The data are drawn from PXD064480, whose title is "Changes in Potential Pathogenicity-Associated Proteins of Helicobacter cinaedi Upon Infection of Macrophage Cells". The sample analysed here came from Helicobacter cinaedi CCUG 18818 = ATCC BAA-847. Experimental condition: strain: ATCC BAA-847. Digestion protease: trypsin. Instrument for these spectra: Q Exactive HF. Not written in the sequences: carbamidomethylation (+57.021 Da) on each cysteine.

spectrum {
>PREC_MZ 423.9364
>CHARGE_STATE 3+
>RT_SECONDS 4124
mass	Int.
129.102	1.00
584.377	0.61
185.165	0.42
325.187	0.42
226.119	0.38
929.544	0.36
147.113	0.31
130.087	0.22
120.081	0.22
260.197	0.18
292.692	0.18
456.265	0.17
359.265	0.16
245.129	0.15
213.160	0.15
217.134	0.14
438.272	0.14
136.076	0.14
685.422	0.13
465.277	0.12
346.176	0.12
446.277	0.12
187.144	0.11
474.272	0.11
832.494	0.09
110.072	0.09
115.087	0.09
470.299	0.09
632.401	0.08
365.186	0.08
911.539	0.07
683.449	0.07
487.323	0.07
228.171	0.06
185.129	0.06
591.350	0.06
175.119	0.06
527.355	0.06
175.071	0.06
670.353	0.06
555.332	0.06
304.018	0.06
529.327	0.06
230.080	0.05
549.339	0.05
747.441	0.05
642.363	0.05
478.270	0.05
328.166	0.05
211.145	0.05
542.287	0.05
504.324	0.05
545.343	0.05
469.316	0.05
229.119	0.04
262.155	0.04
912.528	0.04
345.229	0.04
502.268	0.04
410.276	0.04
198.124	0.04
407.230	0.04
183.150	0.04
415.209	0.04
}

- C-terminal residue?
  K (lysine).

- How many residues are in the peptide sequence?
  Peptide length = 11 residues.

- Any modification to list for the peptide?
  Modifications to report: none.

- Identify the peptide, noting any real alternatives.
  1. IVKPFTPQVLK 99%

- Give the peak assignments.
  Imm-F = 120.081 | y1-H2O = 129.102 | y1-NH3 = 130.087 | y1 = 147.113 | a2 = 185.165 | internal PQ-CO = 198.124 | b4-NH3++ = 211.145 | b2 = 213.160 | internal PF-CO = 217.134 | internal PQ = 226.119 | internal VK = 228.171 | internal PF = 245.129 | y2 = 260.197 | y5++ = 292.692 | internal PQV = 325.187 | internal PFT-H2O = 328.166 | internal PFT = 346.176 | y3 = 359.265 | internal PQVL = 438.272 | y8++ = 465.277 | y4-H2O = 469.316 | y4-NH3 = 470.299 | internal KPFT = 474.272 | y4 = 487.323 | y9++ = 529.327 | y5 = 584.377 | internal PFTPQV = 670.353 | y6 = 685.422 | y7 = 832.494 | b8 = 911.539 | y8-NH3 = 912.528 | y8 = 929.544